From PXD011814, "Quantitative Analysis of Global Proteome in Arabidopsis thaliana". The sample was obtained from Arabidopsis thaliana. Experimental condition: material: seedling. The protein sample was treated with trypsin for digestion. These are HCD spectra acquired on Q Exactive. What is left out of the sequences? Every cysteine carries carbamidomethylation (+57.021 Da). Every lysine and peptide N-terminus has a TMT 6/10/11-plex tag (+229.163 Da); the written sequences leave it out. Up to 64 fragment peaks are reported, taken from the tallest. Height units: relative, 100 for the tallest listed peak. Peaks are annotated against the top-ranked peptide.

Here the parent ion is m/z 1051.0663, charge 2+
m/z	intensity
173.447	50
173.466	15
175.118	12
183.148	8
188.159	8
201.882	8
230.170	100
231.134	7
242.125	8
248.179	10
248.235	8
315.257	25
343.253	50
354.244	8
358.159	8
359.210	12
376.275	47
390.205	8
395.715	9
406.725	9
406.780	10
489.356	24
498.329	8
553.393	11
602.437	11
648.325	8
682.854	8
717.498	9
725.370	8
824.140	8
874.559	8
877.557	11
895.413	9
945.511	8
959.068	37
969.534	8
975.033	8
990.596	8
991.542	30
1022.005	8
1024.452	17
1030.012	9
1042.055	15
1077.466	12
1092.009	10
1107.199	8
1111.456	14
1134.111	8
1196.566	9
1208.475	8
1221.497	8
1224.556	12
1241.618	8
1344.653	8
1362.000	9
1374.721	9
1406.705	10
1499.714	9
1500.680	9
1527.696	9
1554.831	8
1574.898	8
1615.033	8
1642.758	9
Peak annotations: y1 (376.275), y2 (489.356), y3 (602.437), y5 (877.557), y11 (1554.831), b1 (359.210), b6 (895.413), b7 (1024.452), b8 (1111.456), b9 (1224.556), b11 (1499.714), a9 (1196.566), prec-H2O(2+) (1042.055), tag ion (230.170)
Candidate: ETSCSTESIFQLLK
Reliability: secure, 99%
Lower-ranked matches: none found
Chemical formula: C86[13C]8H155N19[15N]2O30S
Error: +0.1 ppm
Share of listed intensity explained: 34%
Bonds covered: 9 of 13
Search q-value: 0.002
Residues the ladder does not order: T2-S3, C4-T6, F10-Q11